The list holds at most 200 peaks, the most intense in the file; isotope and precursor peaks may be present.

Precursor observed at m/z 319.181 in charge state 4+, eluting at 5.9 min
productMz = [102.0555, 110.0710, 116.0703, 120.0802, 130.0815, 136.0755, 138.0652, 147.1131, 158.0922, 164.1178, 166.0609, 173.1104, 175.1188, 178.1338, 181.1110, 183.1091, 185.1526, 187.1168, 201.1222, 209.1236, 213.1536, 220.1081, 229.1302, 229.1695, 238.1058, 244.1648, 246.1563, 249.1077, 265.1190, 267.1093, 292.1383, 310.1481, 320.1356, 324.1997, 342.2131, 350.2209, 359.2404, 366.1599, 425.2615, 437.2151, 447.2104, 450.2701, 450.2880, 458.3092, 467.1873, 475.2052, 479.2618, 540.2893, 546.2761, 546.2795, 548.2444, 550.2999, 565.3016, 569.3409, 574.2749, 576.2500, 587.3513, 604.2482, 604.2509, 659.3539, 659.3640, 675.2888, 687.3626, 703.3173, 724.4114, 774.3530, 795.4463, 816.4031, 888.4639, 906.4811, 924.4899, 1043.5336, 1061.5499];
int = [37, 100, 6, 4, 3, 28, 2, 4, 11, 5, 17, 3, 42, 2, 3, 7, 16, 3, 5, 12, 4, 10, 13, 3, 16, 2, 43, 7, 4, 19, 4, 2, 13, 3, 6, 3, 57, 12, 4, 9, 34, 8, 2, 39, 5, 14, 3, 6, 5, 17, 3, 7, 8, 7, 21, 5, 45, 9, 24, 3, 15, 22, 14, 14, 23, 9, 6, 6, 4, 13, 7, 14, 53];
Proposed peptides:
1) IVHEAHEVLAR, probability 99%
Modified residues: none
Formula: C56H92N18O16
Theoretical neutral mass: 1272.6939 Da
Matched intensity: 61%
Cleavages seen: 9 of 10
Observed mass: 1272.695 Da
Order not fixed by the main ion series: I1-V2
Ion assignments: y1 175.1188, y2 246.1563, y3 359.2404, y4 458.3092, y5 587.3513, y6 724.4114, y7 795.4463, y8 924.4899, y9 1061.5499, b3 350.2209, b4 479.2618, b5 550.2999, b6 687.3626, b7 816.4031, y1-NH3 158.0922, y2-NH3 229.1302, y3-NH3 342.2131, y5-H2O 569.3409, y8-H2O 906.4811, y9-H2O 1043.5336, a6 659.3640, internal HE 267.1093, internal VHEA 437.2151, internal EAHE 467.1873, internal HEAH 475.2052, E immonium 102.0555, H immonium 110.0710

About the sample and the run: The digesting enzyme was trypsin.